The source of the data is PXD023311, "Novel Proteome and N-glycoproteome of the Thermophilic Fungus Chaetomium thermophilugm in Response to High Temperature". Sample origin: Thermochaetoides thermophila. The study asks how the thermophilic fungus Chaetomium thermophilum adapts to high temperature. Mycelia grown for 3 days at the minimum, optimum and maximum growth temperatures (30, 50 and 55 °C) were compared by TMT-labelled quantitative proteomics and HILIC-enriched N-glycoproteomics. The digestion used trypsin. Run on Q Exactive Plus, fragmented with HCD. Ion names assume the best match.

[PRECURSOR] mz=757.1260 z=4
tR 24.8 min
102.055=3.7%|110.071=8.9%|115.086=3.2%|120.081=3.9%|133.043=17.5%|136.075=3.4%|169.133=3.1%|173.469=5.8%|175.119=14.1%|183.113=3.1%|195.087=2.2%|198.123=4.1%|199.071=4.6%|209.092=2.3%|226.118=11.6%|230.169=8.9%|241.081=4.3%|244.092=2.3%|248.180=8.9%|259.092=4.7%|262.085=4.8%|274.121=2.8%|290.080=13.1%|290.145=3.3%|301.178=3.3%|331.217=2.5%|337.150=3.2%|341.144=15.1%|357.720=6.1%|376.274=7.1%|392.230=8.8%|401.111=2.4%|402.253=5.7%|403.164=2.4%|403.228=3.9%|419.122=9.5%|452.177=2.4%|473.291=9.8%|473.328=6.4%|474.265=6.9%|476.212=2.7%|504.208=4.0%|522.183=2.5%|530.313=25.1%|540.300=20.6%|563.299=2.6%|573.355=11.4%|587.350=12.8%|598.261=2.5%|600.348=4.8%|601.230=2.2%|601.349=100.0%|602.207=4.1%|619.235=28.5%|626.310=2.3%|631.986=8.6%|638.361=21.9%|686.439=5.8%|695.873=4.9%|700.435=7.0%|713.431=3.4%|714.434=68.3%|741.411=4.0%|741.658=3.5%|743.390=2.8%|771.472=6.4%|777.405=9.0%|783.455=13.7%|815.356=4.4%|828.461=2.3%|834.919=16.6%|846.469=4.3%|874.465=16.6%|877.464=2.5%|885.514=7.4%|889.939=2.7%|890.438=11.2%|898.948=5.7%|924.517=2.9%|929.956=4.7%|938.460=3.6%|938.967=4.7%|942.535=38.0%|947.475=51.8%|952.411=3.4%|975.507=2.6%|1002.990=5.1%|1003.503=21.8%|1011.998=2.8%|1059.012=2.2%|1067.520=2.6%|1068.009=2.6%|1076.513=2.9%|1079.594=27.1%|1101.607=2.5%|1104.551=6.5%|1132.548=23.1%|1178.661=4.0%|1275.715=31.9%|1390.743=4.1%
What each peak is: y1 175.119, y2 290.145, y3 403.228, y4 474.265, y5 587.350, y6 700.435, y7 771.472, y8 885.514, y9 942.535, y10 1079.594, y10²⁺ 540.300, y11 1178.661, y12 1275.715, y12²⁺ 638.361, y13 1390.743, y13²⁺ 695.873, y14²⁺ 777.405, y15²⁺ 834.919, y16²⁺ 898.948, y17²⁺ 947.475, y17³⁺ 631.986, y18²⁺ 1011.998, y19²⁺ 1076.513, b1 331.217, b2 402.253, b3 473.291, b4 530.313, b5 601.349, b6 714.434, b7 874.465, b8 1003.503, b9 1132.548, y9-H2O 924.517, y16-H2O²⁺ 889.939, y16-NH3²⁺ 890.438, y17-H2O²⁺ 938.460, y17-NH3²⁺ 938.967, y18-H2O²⁺ 1002.990, y19-H2O²⁺ 1067.520, y19-NH3²⁺ 1068.009, a5 573.355, a6 686.439, a7 846.469, a8 975.507, a9 1104.551, int HG 195.087, int PQ-CO 198.123, int PQ 226.118, int EE-H2O 241.081, int QD 244.092, int EE 259.092, int C[Carbamidomethyl]E-CO 262.085, int LC[Carbamidomethyl] 274.121, int C[Carbamidomethyl]E 290.080, int PQD 341.144, int C[Carbamidomethyl]EE-H2O 401.111, int LC[Carbamidomethyl]E 403.164, int C[Carbamidomethyl]EE 419.122, int PQDY 504.208, int QDYD 522.183, int PQDYD 619.235, immonium E 102.055, immonium H 110.071, immonium C(cam) 133.043, immonium Y 136.075, tag ion 230.169
First choice: [TMT6plex]-TAAGALC[Carbamidomethyl]EEPQDYDPVHGNAILAIDR
Match probability: 99%
Runners-up: none
PTMs: a TMT 6/10/11-plex tag on the N-terminus and carbamidomethylation on C7
Chemical formula: C127[13C]4H206N35[15N]O44S
Calculated monoisotopic mass: 3024.4814 Da
Precursor error: -2.1 ppm
Matched intensity: 85%
Bonds covered: 25 of 25
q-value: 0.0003
Species: Chaetomium thermophilum
Measured neutral mass: 3024.475 Da
Residues whose order the peaks leave open: none